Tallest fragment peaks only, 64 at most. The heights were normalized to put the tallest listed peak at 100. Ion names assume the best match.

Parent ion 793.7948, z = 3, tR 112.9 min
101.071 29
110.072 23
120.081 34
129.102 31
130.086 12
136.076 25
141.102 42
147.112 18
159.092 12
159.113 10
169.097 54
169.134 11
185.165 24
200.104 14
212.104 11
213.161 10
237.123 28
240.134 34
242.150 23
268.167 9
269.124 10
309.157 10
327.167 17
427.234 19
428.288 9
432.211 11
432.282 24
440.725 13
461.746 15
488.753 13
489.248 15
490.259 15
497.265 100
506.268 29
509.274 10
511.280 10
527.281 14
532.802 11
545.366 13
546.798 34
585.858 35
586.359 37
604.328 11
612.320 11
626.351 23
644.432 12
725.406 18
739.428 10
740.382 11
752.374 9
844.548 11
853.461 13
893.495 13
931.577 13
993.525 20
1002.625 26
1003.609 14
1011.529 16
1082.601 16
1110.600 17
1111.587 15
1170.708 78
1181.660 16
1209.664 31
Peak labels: 101.071 imm. Q, 129.102 y(1)-H2O, 130.086 y(1)-NH3, 141.102 PA-CO internal, 147.112 y(1), 169.097 PA internal, 185.165 LV-CO internal, 200.104 QA internal, 213.161 LV internal, 240.134 PAA internal, 242.150 b(2), 268.167 VPA internal, 327.167 PAAS internal, 427.234 b(7) 2+, 432.282 y(4), 497.265 b(9)-H2O 2+, 506.268 b(9) 2+, 509.274 b(4)-NH3, 527.281 PAASSL internal, 545.366 y(5), 546.798 b(10)-H2O 2+, 585.858 y(12) 2+, 586.359 y(12) 2+ isotope, 644.432 y(6), 725.406 b(6), 844.548 y(8), 853.461 b(7), 931.577 y(9), 993.525 b(9)-H2O, 1002.625 y(10), 1011.529 b(9), 1082.601 a(10), 1110.600 b(10), 1170.708 y(12), 1209.664 b(11)
First choice: IQNR[Methyl]QAQASVVPAASSLVITALK
Estimated probability: 85%
Molecular formula: C104H183N31O32 | Calculated monoisotopic mass: 2378.3645 Da | Error: -0.8 ppm | Bonds covered: 13 of 22 | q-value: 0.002 | Order not shown by the fragments: I1-Q2, N3-A6, A8-S9, P12-A13, S16-L17, T20-L22

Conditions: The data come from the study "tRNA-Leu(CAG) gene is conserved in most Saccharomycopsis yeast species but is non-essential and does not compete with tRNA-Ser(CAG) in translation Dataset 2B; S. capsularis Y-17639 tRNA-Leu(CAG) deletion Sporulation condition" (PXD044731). Species sampled: Saccharomycopsis capsularis. The sample: strain: NRRL Y-17639; genotype: tRNA-Leu(CAG) deletion; material: cells; treatment: sporulation condition; medium: YM agar; time: 24 days at 25 °C. The protein sample was treated with trypsin for digestion. MS/MS on Q Exactive, fragmentation by HCD.